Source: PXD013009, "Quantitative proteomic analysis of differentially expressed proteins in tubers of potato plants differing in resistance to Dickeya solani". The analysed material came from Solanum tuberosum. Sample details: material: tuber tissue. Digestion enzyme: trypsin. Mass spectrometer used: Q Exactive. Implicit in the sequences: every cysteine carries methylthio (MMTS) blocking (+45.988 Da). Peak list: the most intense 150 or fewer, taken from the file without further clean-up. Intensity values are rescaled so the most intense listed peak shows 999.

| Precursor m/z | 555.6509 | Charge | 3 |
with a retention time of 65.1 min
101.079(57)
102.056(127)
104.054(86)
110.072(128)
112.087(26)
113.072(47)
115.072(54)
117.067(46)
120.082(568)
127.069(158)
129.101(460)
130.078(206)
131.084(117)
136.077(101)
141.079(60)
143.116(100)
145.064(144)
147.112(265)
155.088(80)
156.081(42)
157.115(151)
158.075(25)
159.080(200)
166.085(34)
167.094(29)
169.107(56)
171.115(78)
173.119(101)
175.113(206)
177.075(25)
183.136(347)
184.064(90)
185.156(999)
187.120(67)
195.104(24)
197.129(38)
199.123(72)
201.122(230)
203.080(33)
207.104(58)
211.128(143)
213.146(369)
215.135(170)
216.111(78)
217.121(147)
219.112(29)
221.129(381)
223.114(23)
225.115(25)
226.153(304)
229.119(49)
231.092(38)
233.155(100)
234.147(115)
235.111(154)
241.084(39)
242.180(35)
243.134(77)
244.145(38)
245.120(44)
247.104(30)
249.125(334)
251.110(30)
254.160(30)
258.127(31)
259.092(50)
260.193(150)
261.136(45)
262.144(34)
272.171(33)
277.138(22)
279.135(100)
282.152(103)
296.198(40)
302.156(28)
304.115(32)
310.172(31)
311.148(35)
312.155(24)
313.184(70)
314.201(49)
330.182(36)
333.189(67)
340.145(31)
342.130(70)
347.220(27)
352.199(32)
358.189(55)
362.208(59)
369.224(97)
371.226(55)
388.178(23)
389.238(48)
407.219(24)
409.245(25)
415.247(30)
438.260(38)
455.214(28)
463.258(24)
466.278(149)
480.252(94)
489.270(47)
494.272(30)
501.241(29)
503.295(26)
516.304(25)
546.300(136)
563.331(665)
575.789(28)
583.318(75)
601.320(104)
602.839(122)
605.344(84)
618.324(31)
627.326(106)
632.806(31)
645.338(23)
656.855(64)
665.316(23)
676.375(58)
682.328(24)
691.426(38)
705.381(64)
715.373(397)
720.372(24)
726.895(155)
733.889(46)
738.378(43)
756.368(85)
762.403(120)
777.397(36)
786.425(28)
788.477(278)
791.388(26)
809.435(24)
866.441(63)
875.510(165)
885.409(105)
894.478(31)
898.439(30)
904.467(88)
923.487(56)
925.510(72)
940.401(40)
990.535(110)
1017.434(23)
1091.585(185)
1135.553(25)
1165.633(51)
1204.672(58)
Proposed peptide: LVTFITDSPKPPPPR
Assignment confidence: secure
Calculated mass: 1663.9297 Da
Mass error: +0.7 ppm
Intensity explained: 21%
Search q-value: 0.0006
Observed mass: 1663.931 Da
What each peak is: 112.087 [Imm-R-17] | 120.082 [Imm-F] | 254.160 [y2-18] | 272.171 [y2] | 296.198 [b3-18] | 304.115 [TDS internal] | 352.199 [y3-17] | 362.208 [TFI internal] | 369.224 [y3] | 438.260 [y8^2+] | 463.258 [TFIT internal] | 466.278 [y4] | 546.300 [y10^2+] | 563.331 [y5] | 602.839 [y11^2+] | 676.375 [y12^2+] | 691.426 [y6] | 726.895 [y13^2+] | 788.477 [y7] | 875.510 [y8] | 990.535 [y9] | 1091.585 [y10] | 1204.672 [y11]